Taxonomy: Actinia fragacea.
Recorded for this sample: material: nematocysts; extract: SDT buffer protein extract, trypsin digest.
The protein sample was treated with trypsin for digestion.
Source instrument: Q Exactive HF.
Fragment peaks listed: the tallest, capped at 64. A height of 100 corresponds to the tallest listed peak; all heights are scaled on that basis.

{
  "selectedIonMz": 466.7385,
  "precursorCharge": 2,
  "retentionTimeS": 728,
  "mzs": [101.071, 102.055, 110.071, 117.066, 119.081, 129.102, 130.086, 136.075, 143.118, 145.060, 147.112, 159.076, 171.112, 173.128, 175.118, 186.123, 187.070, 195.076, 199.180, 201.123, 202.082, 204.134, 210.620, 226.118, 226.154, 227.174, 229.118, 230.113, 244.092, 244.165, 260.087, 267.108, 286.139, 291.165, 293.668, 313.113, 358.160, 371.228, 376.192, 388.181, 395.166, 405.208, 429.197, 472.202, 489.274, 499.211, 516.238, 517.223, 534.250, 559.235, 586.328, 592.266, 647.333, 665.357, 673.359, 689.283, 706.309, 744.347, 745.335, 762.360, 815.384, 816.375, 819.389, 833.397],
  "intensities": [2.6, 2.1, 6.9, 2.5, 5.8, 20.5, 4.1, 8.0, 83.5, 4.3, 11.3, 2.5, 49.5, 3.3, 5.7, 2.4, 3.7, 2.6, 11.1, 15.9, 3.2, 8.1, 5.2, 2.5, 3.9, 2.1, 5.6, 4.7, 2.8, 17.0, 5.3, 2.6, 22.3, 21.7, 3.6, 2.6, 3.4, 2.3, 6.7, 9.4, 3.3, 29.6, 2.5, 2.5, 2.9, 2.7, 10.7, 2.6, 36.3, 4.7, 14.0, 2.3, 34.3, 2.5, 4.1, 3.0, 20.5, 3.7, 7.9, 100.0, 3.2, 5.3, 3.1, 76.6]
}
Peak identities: y1 = 147.112; y2 = 204.134; y3 = 291.165; y4 = 405.208; y5 = 534.250; y6 = 647.333; y7 = 762.360; y8 = 833.397; b2 = 171.112; b3 = 286.139; y1-H2O = 129.102; y1-NH3 = 130.086; y2-H2O = 186.123; y4-NH3 = 388.181; y5-H2O = 516.238; y5-NH3 = 517.223; y7-H2O = 744.347; y7-NH3 = 745.335; y8-H2O = 815.384; y8-NH3 = 816.375; a2 = 143.118; internal SG-CO = 117.066; internal SG = 145.060; internal AD-CO = 159.076; internal AD = 187.070; internal DI-CO = 201.123; internal NS = 202.082; internal DI = 229.118; internal EN = 244.092; internal DIE = 358.160; internal ADIE = 429.197; internal DIEN = 472.202; immonium E = 102.055
Top candidate: VADIENSGK
Estimated confidence: 99%
PTMs: none
Formula: C38H65N11O16
Calculated mass: 931.4611 Da
Mass error: +1.5 ppm
Bond coverage: 8 of 8
Protein: Spectrin alpha chain, non-erythrocytic 1-like (LOC116308157, A0A6P8J9G7)